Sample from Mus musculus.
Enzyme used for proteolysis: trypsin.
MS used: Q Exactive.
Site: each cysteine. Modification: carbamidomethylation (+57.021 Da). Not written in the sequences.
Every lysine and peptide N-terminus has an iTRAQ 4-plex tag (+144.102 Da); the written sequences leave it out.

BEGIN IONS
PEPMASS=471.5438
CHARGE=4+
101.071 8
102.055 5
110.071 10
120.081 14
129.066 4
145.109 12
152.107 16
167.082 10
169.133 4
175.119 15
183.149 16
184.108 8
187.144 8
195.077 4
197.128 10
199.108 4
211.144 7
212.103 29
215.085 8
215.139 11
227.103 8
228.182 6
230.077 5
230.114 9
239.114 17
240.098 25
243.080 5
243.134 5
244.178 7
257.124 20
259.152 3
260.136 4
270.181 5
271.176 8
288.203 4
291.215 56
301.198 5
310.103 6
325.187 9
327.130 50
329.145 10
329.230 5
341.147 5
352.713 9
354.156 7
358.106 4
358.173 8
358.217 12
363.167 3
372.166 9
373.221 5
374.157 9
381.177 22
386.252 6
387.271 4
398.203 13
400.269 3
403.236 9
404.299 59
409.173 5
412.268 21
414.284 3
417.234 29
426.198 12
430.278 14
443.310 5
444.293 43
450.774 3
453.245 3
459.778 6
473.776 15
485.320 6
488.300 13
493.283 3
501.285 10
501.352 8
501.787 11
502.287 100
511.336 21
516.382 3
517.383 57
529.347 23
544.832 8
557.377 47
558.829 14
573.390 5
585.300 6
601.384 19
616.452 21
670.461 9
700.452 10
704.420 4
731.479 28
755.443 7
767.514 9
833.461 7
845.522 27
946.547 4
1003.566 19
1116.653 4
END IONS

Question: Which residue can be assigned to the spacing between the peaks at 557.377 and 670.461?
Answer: A residue mass of 113.084, that of leucine or isoleucine (L/I), matches the observed gap of 113.084.

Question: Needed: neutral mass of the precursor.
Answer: 1882.146 Da, i.e. (m/z − 1.00728) × 4.

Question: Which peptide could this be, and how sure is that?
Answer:
1. SKAEELGLPILGVLR: very high, 99%

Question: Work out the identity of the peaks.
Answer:
* 102.06 = immonium E
* 145.11 = intact tag
* 175.12 = y1
* 270.18 = LGV internal
* 271.18 = y2-NH3
* 288.20 = y2
* 352.71 = b4++
* 387.27 = y3
* 417.23 = b5++
* 444.29 = y4
* 473.78 = b6++
* 493.28 = b7-H2O++
* 502.29 = b7++
* 557.38 = y5
* 558.83 = b8++
* 670.46 = y6
* 704.42 = b4
* 767.51 = y7
* 833.46 = b5
* 946.55 = b6
* 1003.57 = b7
* 1116.65 = b8

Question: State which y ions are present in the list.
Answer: y1, y2, y3, y4, y5, y6 and y7.

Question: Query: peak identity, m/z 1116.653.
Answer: The m/z 1116.653 peak is b8, meaning the first 8 residues (SKAEELGL), charge 1+.

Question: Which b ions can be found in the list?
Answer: b4, b5, b6, b7 and b8.